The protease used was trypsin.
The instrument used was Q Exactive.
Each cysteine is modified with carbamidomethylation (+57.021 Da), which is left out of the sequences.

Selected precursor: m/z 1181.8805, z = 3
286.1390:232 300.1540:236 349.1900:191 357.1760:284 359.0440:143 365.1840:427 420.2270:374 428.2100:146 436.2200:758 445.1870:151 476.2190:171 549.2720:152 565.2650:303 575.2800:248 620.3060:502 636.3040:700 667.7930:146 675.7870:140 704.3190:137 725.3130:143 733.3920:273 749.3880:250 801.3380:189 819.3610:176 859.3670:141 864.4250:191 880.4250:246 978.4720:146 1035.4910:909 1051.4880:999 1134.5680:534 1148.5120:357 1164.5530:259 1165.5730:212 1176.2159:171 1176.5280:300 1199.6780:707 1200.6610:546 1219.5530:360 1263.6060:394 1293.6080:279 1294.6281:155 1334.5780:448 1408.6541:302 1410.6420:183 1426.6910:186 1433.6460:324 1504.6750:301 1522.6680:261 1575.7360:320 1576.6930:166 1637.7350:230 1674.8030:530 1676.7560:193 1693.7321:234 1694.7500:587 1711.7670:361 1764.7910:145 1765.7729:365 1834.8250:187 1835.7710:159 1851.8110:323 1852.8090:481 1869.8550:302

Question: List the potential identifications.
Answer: MSKEVEDSELADVAAVSAGNNYEVGNMIAEAMAK
P(correct): 99%
Not ruled out: n/a

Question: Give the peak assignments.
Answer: internal ADV (286.1390), internal LAD (300.1540), y3+ (349.1900), internal ADVA (357.1760), y4+ (420.2270), b8-NH3++ (445.1870), b4+ (476.2190), y5+ (549.2720), b5+ (575.2800), y6+ (620.3060), b12++ (667.7930), b6+ (704.3190), y7+ (733.3920), b7-H2O+ (801.3380), b7+ (819.3610), y8+ (864.4250), y9+ (978.4720), y10+ (1035.4910), y11+ (1134.5680), b10+ (1148.5120), p-NH3+++ (1176.2159), b11+ (1219.5530), y12+ (1263.6060), b12+ (1334.5780), y13-H2O+ (1408.6541), y13+ (1426.6910), b13+ (1433.6460), b14+ (1504.6750), b15+ (1575.7360), y15-NH3+ (1637.7350), b16+ (1674.8030), y16-NH3+ (1694.7500), y16+ (1711.7670), y17-H2O+ (1764.7910), y17-NH3+ (1765.7729), y18-H2O+ (1851.8110), y18-NH3+ (1852.8090), y18+ (1869.8550)

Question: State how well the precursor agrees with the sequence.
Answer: The expected m/z is 1181.8811, making the error -0.5 ppm.

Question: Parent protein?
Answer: Chaperonin 60 subunit beta 3, chloroplastic (CPN60B3, C0Z361), residues 185 to 218 (shared; other genes: 3).

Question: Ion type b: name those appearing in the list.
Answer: b4, b5, b6, b7, b10, b11, b12, b13, b14, b15 and b16.